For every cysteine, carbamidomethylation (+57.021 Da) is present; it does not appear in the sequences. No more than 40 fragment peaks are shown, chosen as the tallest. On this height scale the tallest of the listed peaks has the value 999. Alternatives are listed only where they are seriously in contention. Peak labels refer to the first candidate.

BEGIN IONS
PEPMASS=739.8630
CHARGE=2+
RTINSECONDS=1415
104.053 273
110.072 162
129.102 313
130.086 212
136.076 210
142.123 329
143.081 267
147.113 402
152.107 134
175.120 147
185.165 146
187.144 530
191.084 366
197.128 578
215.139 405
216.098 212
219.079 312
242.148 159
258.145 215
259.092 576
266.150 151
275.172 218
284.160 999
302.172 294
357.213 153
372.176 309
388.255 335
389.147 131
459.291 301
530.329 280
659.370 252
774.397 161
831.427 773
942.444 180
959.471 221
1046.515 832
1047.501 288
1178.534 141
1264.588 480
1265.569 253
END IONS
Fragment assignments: y1 = 147.113, y2 = 275.172, y3 = 388.255, y4 = 459.291, y5 = 530.329, y6 = 659.370, y7 = 774.397, y8 = 831.427, y9 = 959.471, y10 = 1046.515, y12 = 1264.588, b2 = 215.139, b3 = 302.172, y1-18 = 129.102, y1-17 = 130.086, y2-17 = 258.145, y9-17 = 942.444, b2-18 = 197.128, b3-18 = 284.160, a2 = 187.144, AA internal = 143.081, SM-28 internal = 191.084, SQ internal = 216.098, SM internal = 219.079, LQ internal = 242.148, imm(M) = 104.053
Best candidate: LTSMSQGDEAALQK, 0.99
Elemental formula: C60H103N17O24S | Monoisotopic mass: 1477.7083 Da | Intensity explained: 75% | Bond coverage: 12 of 13 | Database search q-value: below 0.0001 | Precursor neutral mass: 1477.711 Da | Order not shown by the fragments: L1-T2

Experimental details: The digest was prepared with trypsin. Fragmentation method: HCD.